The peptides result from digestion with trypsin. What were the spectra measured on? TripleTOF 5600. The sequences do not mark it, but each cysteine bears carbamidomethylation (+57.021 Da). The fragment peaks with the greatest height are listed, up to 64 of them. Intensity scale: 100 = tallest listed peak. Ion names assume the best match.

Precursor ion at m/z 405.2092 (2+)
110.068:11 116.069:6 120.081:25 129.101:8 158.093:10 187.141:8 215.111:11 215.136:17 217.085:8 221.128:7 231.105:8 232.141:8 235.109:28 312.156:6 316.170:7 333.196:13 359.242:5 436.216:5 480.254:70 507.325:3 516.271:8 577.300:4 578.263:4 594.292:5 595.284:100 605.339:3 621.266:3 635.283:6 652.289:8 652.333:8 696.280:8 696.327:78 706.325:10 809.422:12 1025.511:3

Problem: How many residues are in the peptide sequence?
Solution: The peptide is 7 residues long.

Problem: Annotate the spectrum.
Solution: y5+ (595.284); y6+ (696.327); y4+ (480.254); F immonium (120.081); b2+ (215.136); y2-NH3+ (215.111); y1-NH3+ (158.093); a2+ (187.141); y2+ (232.141); b3-H2O+ (312.156); y5-NH3+ (578.263)

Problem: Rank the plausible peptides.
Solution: ITDFTGR, 99%